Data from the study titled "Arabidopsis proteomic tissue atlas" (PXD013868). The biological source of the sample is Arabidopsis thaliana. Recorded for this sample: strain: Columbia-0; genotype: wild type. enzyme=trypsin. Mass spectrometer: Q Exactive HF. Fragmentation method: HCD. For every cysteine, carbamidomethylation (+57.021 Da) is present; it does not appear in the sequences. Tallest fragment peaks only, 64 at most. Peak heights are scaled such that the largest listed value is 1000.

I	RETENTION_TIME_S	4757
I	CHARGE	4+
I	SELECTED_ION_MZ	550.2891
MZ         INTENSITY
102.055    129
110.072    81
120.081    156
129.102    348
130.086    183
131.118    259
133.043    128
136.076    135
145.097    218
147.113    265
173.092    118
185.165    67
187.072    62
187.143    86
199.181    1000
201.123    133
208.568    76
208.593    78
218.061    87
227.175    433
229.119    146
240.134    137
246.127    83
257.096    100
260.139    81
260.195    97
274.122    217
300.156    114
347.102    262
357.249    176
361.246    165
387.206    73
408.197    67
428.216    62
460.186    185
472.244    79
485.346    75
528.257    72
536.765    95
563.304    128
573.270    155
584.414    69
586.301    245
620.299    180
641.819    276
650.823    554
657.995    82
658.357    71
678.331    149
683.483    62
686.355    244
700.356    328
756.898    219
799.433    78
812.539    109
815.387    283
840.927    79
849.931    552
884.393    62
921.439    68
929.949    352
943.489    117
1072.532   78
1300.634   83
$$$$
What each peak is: y1 (147.113), y2 (260.195), y3 (361.246), y5 (563.304), y6 (678.331), y7 (815.387), y7(2+) (408.197), y8 (943.489), y8(2+) (472.244), y9 (1072.532), y9(2+) (536.765), y10(2+) (586.301), y11 (1300.634), y11(2+) (650.823), y12(2+) (700.356), y13(2+) (756.898), y15(2+) (849.931), y16(2+) (929.949), y16(3+) (620.299), y17(3+) (657.995), b2 (227.175), b6 (686.355), b7 (799.433), y1-H2O (129.102), y1-NH3 (130.086), y9-NH3(2+) (528.257), y11-H2O(2+) (641.819), y15-H2O(2+) (840.927), y16-NH3(2+) (921.439), a2 (199.181), a6 (658.357), internal-GE (187.072), internal-VE-CO (201.123), internal-CG (218.061), internal-VE (229.119), internal-LC-CO (246.127), internal-LC (274.122), internal-GEL (300.156), internal-CGE (347.102), internal-LLC (387.206), internal-LCGE (460.186), imm E (102.055), imm H (110.072), imm C(cam) (133.043)
Peptide matches:
- ILLCGELVEVEKHDSDTLK [99%]
Chemical formula: C95H160N24O33S
Theoretical neutral mass: 2197.1300 Da
Intensity explained: 79%
Backbone bonds with an ion: 15 of 18